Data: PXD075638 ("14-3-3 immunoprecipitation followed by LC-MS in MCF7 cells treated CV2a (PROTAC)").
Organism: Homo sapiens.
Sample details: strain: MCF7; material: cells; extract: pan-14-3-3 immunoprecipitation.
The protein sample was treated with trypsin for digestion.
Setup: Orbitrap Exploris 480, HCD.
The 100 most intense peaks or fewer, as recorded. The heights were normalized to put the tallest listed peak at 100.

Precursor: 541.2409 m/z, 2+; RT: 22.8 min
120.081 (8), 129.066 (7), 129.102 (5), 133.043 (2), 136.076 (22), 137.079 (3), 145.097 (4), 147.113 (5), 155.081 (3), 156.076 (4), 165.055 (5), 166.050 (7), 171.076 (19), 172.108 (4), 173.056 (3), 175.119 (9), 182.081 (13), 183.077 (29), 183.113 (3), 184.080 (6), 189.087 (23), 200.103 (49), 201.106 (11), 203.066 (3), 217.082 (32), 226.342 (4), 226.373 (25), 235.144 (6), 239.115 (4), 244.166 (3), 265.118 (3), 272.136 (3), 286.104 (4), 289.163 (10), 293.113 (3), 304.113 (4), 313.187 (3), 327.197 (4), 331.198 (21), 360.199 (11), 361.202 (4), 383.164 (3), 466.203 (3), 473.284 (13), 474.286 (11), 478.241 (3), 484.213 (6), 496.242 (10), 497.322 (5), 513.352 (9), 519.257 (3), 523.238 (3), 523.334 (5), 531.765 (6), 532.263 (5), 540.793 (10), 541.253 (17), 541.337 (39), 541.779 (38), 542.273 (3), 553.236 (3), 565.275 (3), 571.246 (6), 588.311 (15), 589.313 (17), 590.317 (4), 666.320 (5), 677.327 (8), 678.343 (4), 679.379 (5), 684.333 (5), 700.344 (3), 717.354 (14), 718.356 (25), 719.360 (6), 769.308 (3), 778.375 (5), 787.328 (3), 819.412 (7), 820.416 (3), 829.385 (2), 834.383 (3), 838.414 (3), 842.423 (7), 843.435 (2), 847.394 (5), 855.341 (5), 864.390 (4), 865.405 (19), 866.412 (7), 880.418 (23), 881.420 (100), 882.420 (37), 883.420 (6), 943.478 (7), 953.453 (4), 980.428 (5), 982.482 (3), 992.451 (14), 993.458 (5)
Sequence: TDSTGTHSLY (very high, 99%)
Molecular formula: C45H68N12O19 | Monoisotopic mass: 1080.4724 Da | Precursor mass error: -4.7 ppm | Share of listed intensity explained: 16% | Cleavages seen: 7 of 9 | Measured neutral mass: 1080.467 Da | Order not shown by the fragments: G5-T6, H7-S8
Peak identities: 182.08 y1+; 519.26 y4+; 677.33 y6+; 778.38 y7+; 865.41 y8+; 980.43 y9+; 217.08 b2+; 304.11 b3+; 787.33 b8+; 847.39 y8-H2O+; 286.10 b3-H2O+; 769.31 b8-H2O+; 189.09 a2+; 136.08 immonium Y; 137.08 immonium Y iso1; 866.41 y8+ iso1